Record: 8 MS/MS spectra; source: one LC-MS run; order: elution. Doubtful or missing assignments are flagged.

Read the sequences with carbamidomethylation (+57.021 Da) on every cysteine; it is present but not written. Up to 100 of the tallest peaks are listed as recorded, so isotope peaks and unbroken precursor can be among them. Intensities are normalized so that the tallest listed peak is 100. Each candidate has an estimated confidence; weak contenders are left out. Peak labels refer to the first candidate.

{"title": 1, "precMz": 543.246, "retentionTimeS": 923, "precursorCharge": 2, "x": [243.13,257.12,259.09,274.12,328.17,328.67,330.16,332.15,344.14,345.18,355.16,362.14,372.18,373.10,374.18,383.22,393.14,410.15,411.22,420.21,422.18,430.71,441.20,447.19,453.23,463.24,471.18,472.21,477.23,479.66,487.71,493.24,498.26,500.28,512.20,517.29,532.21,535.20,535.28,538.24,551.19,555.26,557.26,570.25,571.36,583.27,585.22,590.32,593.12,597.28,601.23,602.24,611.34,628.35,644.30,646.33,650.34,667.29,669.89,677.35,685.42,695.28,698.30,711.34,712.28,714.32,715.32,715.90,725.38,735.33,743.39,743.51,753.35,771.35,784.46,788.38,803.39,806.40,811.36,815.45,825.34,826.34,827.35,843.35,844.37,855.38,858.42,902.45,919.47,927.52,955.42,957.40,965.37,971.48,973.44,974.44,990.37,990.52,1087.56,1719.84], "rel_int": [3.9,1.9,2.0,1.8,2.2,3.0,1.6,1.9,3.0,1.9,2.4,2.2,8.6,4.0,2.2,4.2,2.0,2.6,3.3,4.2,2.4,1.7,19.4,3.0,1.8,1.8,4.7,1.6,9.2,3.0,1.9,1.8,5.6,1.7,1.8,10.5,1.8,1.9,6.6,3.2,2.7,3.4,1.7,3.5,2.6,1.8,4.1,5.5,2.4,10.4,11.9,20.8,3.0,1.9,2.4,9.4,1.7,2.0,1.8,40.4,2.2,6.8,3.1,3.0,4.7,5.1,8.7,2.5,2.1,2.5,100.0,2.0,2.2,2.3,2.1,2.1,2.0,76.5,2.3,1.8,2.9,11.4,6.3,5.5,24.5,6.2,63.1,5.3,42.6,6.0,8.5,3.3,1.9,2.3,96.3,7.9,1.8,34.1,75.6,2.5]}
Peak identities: 441.20 -> y4, 601.23 -> y5, 372.18 -> b3, 843.35 -> y7, 714.32 -> y6, 243.13 -> b2, 825.34 -> y7-H2O, 422.18 -> y7++, 811.36 -> b7-H2O, 257.12 -> y2
Leading candidate: LEELCPSTH [0.55]
Precursor neutral mass: 1084.477 Da

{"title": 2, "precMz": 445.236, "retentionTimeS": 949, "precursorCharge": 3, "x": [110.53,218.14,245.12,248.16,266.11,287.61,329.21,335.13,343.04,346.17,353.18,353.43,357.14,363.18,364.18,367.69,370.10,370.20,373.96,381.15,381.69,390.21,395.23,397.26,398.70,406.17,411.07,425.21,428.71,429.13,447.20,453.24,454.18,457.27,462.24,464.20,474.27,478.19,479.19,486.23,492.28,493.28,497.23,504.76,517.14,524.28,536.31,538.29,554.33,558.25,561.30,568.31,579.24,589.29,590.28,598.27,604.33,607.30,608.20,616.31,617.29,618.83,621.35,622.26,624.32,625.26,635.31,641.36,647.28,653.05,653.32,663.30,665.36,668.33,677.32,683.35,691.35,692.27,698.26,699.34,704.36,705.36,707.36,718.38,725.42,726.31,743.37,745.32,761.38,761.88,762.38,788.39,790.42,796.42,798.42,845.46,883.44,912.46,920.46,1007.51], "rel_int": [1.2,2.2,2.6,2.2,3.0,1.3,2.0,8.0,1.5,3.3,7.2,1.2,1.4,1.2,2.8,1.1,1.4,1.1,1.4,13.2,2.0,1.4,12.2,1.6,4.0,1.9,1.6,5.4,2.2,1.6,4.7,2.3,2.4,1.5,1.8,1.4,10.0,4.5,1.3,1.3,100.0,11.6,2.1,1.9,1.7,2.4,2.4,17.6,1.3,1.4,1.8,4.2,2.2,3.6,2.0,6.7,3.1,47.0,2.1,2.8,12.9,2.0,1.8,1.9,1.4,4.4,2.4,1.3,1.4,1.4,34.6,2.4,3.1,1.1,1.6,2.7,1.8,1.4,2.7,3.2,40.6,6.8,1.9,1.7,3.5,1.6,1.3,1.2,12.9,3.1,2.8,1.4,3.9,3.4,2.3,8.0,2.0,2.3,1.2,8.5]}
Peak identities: 653.32 -> y5, 538.29 -> y4, 1007.51 -> y9, 425.21 -> y3, 568.31 -> b6, 796.42 -> b8, 245.12 -> y2-NH3, 635.31 -> y5-H2O, 618.83 -> y11++, 390.21 -> b8-NH3++
Leading candidate: PTKPSGLDLYSR [0.99]
Intensity explained: 15%
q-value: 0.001
Precursor neutral mass: 1332.686 Da

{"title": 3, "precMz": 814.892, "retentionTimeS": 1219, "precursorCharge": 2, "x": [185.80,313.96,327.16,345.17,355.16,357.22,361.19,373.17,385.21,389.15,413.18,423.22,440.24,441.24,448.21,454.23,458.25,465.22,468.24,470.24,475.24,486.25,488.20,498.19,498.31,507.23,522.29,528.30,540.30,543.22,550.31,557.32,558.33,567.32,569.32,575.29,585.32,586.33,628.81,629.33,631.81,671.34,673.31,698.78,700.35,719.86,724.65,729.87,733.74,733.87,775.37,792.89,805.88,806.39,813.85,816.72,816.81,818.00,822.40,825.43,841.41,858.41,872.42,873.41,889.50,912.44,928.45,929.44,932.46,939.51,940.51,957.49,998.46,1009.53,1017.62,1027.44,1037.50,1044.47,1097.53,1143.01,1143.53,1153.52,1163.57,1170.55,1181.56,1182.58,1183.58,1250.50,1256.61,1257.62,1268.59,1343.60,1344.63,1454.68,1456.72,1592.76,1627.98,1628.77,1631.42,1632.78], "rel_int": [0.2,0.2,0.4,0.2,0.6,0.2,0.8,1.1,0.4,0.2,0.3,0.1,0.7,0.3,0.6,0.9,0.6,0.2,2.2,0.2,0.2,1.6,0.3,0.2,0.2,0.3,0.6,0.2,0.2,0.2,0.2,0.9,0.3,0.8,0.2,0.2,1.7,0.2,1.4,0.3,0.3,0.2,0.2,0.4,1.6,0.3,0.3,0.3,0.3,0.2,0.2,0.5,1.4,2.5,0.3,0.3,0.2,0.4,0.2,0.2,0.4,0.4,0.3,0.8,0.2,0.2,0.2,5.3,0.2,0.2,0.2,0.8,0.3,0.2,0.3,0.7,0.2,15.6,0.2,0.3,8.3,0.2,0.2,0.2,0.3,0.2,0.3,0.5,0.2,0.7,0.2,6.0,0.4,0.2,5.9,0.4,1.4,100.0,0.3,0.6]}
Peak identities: 1628.77 -> prec, 1044.47 -> y10, 1143.53 -> y11, 1456.72 -> y14, 929.44 -> y9, 806.39 -> prec-H2O++ isotope, 468.24 -> b5-H2O, 585.32 -> b6, 700.35 -> b7, 486.25 -> b5, 628.81 -> y12++, 805.88 -> prec-H2O++, 373.17 -> b4, 557.32 -> a6, 957.49 -> b10, 567.32 -> b6-H2O, 1027.44 -> y10-NH3, 448.21 -> y4, 355.16 -> b4-H2O, 385.21 -> int(LVN(+0.98)G), 858.41 -> b9, 558.33 -> a6 isotope, 872.42 -> y8, 1181.56 -> b12, 719.86 -> y14-H2O++, 1183.58 -> b12 2nd isotope, 1256.61 -> y12, 1182.58 -> b12 isotope, 1163.57 -> b12-H2O, 1268.59 -> b13, 586.33 -> b6 isotope, 1454.68 -> b15, 465.22 -> y9++
Leading candidate: GDLSLVN(+0.98)GTVSHSADR [0.90]
Intensity explained: 85%
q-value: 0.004
Precursor neutral mass: 1627.769 Da

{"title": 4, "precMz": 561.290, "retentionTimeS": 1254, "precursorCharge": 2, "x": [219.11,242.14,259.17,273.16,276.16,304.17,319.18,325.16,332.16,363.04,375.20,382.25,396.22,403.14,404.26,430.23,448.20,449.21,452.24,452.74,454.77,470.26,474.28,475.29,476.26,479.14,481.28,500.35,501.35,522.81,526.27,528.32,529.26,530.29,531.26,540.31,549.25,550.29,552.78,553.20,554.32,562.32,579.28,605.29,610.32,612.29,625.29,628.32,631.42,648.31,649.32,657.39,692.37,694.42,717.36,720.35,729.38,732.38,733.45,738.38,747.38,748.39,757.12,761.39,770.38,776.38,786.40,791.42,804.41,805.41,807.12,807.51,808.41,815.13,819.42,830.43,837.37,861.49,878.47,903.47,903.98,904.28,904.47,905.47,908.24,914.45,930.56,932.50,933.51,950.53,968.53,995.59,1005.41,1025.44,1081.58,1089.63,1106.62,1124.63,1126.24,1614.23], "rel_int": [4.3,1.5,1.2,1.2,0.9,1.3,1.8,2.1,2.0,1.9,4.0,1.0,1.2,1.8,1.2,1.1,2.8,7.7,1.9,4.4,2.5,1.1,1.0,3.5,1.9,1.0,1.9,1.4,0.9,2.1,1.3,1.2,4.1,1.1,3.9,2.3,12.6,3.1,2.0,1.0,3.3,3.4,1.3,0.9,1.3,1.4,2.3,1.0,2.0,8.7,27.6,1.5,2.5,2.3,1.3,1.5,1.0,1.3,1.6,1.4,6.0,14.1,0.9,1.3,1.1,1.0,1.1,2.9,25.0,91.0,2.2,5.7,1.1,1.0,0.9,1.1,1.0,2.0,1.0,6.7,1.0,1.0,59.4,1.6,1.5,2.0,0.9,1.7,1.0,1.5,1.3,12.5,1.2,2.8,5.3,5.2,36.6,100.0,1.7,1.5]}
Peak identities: 804.41 -> y8, 549.25 -> y5, 648.31 -> y6, 903.47 -> y9, 747.38 -> y7, 219.11 -> b2, 375.20 -> b4, 448.20 -> y4, 552.78 -> prec-NH3++, 452.24 -> y9++, 786.40 -> y8-H2O, 729.38 -> y7-H2O, 276.16 -> y2
Leading candidate: AFVGVVTGDEK [0.90]
Intensity explained: 14%
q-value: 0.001
Precursor neutral mass: 1120.565 Da

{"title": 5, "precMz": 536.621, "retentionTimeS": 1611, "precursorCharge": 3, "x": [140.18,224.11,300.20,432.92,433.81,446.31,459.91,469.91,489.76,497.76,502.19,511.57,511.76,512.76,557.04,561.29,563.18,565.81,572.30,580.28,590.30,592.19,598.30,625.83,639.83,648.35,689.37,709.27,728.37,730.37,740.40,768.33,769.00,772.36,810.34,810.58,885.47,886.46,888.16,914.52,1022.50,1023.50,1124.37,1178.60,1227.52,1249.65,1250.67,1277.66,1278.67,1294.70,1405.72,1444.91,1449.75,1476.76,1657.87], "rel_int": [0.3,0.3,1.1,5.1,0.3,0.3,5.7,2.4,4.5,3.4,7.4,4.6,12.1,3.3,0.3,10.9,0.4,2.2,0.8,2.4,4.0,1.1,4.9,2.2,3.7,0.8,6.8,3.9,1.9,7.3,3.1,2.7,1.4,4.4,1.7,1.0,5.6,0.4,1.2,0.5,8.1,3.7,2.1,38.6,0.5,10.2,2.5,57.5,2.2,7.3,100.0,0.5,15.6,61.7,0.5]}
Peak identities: 1405.72 -> b12, 1476.76 -> b13, 1277.66 -> b11, 1178.60 -> b10, 511.76 -> b8++, 561.29 -> b9++, 1022.50 -> b8, 730.37 -> b13-NH3++, 885.47 -> b7, 772.36 -> b6, 1023.50 -> b8 isotope
Leading candidate: FDRPQQLHVGVQAL [0.95]
Intensity explained: 71%
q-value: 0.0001
Precursor neutral mass: 1606.841 Da

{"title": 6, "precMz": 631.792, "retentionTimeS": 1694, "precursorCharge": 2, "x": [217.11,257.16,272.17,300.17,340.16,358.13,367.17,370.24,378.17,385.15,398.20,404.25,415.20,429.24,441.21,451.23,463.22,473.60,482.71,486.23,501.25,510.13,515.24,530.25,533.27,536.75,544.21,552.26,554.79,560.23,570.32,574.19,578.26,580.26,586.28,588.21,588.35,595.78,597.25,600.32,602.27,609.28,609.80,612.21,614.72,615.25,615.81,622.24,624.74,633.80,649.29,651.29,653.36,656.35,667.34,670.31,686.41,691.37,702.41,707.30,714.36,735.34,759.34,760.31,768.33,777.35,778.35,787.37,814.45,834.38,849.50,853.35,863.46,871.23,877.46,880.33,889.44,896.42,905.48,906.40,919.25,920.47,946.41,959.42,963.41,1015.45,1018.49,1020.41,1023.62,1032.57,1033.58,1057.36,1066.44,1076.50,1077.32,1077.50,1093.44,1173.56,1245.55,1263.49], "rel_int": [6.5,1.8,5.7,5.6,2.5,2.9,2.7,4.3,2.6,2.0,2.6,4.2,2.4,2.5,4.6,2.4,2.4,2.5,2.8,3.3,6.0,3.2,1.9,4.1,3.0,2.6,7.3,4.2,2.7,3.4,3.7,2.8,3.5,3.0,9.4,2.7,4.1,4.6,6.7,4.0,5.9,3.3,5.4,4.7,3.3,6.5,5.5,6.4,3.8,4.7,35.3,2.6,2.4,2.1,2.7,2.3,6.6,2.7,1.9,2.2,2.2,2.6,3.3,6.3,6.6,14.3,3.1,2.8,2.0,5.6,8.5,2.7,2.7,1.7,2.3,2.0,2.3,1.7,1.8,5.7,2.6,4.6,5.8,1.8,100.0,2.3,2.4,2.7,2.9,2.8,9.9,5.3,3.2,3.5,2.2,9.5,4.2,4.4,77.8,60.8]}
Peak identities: 963.41 -> y8, 649.29 -> y5, 777.35 -> y6, 760.31 -> y6-NH3, 272.17 -> a2, 906.40 -> y7, 300.17 -> b2, 1076.50 -> y9, 759.34 -> y6-H2O, 486.23 -> b4, 778.35 -> y6 isotope
Leading candidate: WLGEQPFDDR [0.99]
Intensity explained: 29%
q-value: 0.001
Precursor neutral mass: 1261.569 Da

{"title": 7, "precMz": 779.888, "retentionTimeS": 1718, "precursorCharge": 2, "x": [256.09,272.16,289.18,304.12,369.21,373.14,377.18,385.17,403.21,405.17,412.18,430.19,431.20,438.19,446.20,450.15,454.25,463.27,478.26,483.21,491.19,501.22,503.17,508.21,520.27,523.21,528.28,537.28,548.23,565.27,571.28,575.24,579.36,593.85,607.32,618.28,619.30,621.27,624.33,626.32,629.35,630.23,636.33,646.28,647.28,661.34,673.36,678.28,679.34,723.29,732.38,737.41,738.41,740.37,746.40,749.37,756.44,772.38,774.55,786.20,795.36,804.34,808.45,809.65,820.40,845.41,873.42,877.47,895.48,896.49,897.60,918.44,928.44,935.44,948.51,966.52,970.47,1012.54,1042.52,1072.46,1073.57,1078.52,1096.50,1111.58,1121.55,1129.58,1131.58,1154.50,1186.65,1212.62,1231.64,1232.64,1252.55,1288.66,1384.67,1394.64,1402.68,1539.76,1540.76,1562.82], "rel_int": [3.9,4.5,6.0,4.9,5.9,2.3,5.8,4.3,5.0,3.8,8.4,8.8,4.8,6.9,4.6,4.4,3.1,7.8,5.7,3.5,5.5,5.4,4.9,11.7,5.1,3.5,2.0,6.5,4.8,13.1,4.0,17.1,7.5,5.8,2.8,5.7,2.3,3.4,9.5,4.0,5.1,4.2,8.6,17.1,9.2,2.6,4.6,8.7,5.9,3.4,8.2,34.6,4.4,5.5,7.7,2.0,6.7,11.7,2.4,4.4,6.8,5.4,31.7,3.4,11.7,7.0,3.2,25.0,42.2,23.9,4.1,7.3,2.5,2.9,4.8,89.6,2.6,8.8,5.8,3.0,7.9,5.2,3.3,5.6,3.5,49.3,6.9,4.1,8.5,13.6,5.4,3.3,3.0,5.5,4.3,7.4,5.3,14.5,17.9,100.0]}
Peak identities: 966.52 -> y10, 1129.58 -> y11, 895.48 -> y9, 737.41 -> y7, 808.45 -> y8, 877.47 -> y9-H2O, 896.49 -> y9 isotope, 575.24 -> b6-H2O, 646.28 -> b7-H2O, 1212.62 -> y12-H2O, 624.33 -> y6, 647.28 -> b7-H2O isotope, 430.19 -> b5, 412.18 -> b5-H2O, 1394.64 -> b15-H2O, 1111.58 -> y11-H2O, 804.34 -> b9-H2O, 1402.68 -> y14, 948.51 -> y10-H2O, 272.16 -> y3-NH3, 1384.67 -> y14-H2O, 935.44 -> b10
Leading candidate: GVDGTYASALYTAAAK [0.90]
Intensity explained: 44%
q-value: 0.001
Precursor neutral mass: 1557.761 Da

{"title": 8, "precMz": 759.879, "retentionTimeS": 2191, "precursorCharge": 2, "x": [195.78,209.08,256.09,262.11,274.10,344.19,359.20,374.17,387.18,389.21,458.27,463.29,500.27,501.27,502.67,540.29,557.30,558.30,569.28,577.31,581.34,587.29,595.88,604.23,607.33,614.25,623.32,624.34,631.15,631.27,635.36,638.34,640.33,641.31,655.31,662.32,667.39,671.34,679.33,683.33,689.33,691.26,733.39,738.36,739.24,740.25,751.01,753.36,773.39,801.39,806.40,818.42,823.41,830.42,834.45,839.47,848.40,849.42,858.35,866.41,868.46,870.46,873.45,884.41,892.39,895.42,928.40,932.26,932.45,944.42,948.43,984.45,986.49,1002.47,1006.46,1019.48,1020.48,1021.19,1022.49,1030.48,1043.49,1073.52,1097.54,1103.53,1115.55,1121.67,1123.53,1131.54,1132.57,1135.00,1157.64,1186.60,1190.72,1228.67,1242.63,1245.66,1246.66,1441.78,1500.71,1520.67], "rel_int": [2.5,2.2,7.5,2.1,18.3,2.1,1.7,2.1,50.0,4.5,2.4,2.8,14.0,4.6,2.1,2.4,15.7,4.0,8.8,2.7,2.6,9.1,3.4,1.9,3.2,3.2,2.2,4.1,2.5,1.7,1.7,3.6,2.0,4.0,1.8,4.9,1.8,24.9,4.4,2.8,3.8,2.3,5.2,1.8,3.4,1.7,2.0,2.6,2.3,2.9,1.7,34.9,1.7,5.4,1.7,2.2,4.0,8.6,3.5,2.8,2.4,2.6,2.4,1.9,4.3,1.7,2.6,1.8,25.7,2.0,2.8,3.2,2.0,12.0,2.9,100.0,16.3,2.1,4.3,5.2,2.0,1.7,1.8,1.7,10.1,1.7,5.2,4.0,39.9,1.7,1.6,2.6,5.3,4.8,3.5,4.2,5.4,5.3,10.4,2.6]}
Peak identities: 1019.48 -> y10, 387.18 -> b3, 1132.57 -> y11, 818.42 -> y8, 932.45 -> y9, 671.34 -> y7, 274.10 -> b2, 1020.48 -> y10 isotope, 557.30 -> y6, 500.27 -> b4, 1002.47 -> y10-NH3, 1115.55 -> y11-NH3, 569.28 -> b5-H2O, 256.09 -> b2-H2O, 1246.66 -> y12 isotope, 501.27 -> b4 isotope, 389.21 -> y4, 679.33 -> y13-NH3++, 1245.66 -> y12, 558.30 -> y6 isotope, 801.39 -> y8-NH3, 683.33 -> b6-H2O, 359.20 -> a3
Leading candidate: (+43.01)-TELLSNFNPAAGNK [0.90]
Intensity explained: 64%
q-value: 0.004
Precursor neutral mass: 1517.743 Da

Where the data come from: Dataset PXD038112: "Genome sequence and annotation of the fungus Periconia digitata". The origin of the sample is Periconia digitata. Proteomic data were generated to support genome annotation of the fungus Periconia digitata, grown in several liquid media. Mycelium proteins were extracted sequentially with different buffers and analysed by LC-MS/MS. Mycelium ground in liquid nitrogen, sequential Tris/NaCl/urea/guanidine extraction, reduction, alkylation, trypsin digestion, C18 cleanup; nanoUHPLC timsTOF Pro PASEF DDA, Aurora C18 column, 57 min gradient. Conditions of this sample: strain: Y3 (CNCM I-4278); material: mycelium. Proteolysis was carried out with trypsin. Instrument = timsTOF Pro.